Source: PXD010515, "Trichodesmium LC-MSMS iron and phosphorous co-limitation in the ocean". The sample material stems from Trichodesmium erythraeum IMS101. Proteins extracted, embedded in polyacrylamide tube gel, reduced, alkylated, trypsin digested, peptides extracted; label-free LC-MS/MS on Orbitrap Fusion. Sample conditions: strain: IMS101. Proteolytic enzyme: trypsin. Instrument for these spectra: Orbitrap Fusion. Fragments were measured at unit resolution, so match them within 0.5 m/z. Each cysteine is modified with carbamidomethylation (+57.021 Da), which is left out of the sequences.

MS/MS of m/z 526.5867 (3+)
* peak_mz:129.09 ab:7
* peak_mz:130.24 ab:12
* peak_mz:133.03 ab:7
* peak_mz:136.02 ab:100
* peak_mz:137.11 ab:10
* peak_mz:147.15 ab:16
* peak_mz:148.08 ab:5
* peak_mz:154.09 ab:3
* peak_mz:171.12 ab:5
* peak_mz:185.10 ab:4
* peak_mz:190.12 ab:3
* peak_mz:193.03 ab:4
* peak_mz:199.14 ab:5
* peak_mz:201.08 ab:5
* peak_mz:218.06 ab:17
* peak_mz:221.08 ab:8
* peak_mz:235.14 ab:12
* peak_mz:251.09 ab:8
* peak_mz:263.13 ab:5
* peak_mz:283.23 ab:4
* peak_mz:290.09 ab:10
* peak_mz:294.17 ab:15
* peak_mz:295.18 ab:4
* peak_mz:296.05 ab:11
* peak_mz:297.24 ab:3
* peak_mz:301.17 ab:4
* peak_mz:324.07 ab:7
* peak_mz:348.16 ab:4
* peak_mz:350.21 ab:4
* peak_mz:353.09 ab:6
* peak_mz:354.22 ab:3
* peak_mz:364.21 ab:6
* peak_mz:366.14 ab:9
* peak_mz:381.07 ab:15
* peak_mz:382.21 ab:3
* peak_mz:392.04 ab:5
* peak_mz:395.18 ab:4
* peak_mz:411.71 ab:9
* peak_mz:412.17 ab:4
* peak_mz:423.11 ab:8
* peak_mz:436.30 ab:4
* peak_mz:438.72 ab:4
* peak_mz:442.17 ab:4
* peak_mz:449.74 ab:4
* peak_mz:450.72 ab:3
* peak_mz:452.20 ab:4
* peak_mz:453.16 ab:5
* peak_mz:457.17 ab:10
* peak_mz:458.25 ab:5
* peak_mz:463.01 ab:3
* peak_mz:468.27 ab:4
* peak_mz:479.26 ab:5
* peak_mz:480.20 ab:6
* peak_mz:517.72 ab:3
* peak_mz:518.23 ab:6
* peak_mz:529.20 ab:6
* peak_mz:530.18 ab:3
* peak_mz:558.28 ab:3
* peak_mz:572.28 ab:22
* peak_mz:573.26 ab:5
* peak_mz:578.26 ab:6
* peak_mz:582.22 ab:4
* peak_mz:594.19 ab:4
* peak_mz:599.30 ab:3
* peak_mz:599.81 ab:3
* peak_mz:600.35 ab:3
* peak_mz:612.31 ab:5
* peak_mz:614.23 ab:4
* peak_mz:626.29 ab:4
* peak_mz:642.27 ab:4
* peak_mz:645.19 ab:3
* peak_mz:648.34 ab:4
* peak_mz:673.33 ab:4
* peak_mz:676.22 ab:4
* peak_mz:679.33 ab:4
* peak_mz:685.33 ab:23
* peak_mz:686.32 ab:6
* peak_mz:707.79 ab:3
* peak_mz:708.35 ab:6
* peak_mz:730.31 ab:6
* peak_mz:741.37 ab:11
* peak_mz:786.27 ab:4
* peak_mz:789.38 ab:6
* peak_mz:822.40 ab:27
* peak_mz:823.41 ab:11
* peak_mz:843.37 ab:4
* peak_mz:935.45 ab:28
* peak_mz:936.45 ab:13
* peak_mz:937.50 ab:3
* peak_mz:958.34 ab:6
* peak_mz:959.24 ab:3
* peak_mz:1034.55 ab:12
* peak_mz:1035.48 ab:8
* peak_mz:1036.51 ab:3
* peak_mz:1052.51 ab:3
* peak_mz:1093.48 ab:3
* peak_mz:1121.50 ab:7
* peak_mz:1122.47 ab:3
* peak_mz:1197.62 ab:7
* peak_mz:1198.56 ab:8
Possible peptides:
* YGCYVLHLDYFK, probability 99%
Molecular formula: C76H104N16O19S; Precursor mass error: -0.1 ppm; Matched intensity: 50%; Bonds covered: 10 of 11; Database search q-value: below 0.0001
Assigned peaks: 129.09 = y1-H2O, 136.02 = Y immonium, 147.15 = y1, 193.03 = a2, 221.08 = b2, 294.17 = y2, 353.09 = a3, 381.07 = b3, 382.21 = b3 isotope, 411.71 = y6++, 457.17 = y3, 468.27 = y7++, 572.28 = y4, 573.26 = y4 isotope, 599.30 = y9++, 679.33 = y10++, 685.33 = y5, 686.32 = y5 isotope, 822.40 = y6, 823.41 = y6 isotope, 935.45 = y7, 936.45 = y7 isotope, 1034.55 = y8, 1035.48 = y8 isotope, 1121.50 = b9, 1122.47 = b9 isotope, 1197.62 = y9